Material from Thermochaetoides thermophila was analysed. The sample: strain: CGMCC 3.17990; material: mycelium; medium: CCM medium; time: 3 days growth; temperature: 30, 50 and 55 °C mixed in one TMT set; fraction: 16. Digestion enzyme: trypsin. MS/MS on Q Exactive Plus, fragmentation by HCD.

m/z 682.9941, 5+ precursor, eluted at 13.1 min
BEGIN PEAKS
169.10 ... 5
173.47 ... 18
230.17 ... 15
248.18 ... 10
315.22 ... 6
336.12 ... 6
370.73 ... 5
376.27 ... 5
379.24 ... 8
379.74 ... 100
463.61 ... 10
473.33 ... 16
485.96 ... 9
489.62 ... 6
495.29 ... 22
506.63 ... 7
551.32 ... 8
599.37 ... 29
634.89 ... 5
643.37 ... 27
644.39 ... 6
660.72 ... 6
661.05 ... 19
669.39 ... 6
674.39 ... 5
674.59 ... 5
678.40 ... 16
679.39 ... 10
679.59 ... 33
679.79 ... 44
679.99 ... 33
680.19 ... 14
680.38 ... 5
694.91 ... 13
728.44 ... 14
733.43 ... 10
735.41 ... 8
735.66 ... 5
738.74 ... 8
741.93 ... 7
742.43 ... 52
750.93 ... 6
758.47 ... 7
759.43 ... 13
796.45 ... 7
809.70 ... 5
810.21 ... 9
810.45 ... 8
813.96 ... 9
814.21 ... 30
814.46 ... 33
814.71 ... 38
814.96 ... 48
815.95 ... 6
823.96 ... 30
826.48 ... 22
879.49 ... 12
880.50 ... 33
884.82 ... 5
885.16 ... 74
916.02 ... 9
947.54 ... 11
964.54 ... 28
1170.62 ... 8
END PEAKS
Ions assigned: 379.74 is y_4++ | 885.16 is b_18+++ | 742.43 is b_9++ | 679.79 is p-NH3^5 13C | 679.99 is p-NH3^5 13C2 | 679.59 is p-NH3^5 | 880.50 is y_11++ | 823.96 is y_10++ | 599.37 is b_6++ | 964.54 is y_13++ | 643.37 is y_13+++ | 495.29 is b_9+++ | 826.48 is b_11++ | 473.33 is y_2 | 678.40 is b_8++ | 230.17 is cleaved tag | 680.19 is p-NH3^5 13C3 | 694.91 is y_8++ | 759.43 is y_9++ | 947.54 is b_13++ | 463.61 is y_8+++ | 679.39 is p-H2O^5 | 733.43 is b_9-H2O++ | 916.02 is y_12++ | 738.74 is y_16+++ | 551.32 is b_11+++ | 506.63 is y_9+++ | 758.47 is y_4 | 315.22 is y_3++ | 644.39 is y_7++ | 669.39 is b_8-H2O++ | 750.93 is y_9-NH3++ | 169.10 is internal PA | 376.27 is y_1 | 370.73 is y_4-H2O++ | 634.89 is b_7++
Best match: (+229.16)-RK(+229.16)PLEDASQPALEETGK(+229.16)DERPK(+229.16) (0.99)
PTMs: a TMT 6/10/11-plex tag on the N-terminus, a TMT 6/10/11-plex tag on K2, a TMT 6/10/11-plex tag on K17 and a TMT 6/10/11-plex tag on K22
Formula: C137[13C]16H256N36[15N]4O46
Calculated monoisotopic mass: 3409.9341 Da
Share of listed intensity explained: 68%
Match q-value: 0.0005
Observed mass: 3409.934 Da